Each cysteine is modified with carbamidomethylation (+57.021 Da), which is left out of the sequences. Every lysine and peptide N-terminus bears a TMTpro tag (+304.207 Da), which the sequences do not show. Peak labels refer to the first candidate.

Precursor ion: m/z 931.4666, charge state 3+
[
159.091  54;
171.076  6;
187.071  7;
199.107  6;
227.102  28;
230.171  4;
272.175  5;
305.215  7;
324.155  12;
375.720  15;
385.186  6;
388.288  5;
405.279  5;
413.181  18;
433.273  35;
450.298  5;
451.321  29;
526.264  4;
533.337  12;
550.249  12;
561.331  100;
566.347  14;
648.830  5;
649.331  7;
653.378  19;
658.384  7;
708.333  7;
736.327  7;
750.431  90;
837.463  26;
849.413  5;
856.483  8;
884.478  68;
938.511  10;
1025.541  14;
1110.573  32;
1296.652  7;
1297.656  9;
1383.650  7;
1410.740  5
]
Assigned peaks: y1 at 451.321, y2 at 566.347, y3 at 653.378, y4 at 750.431, y4^2+ at 375.720, y5 at 837.463, y6 at 938.511, y7 at 1025.541, y11 at 1383.650, b1 at 433.273, b2 at 561.331, b3 at 658.384, b5 at 884.478, b7 at 1110.573, b8 at 1296.652, a1 at 405.279, a2 at 533.337, a5 at 856.483, int GE at 187.071, int PE-28 at 199.107, int PE at 227.102, int PPE at 324.155, int PEW at 413.181, int PEWI at 526.264, int PPEPE at 550.249, int PPEPEW at 736.327, immonium W at 159.091, tag ion at 305.215, b8 iso1 at 1297.656
Candidate: QQPPEPEWIGDGESTSPSDK
Confidence: secure
Close rivals: none close
Monoisotopic mass: 2791.3798 Da | Error: -0.6 ppm | Backbone bonds with an ion: 14 of 19 | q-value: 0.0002 | From protein: ATP-binding cassette sub-family F member 1 (ABCF1, Q8NE71) | Position in protein: 7-26 | Precursor neutral mass: 2791.378 Da

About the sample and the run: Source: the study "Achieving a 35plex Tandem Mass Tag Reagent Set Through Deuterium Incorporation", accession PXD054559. The sample is from Homo sapiens. The sample: material: cells. Protein digestion was performed with trypsin. Peptide fragmentation: HCD.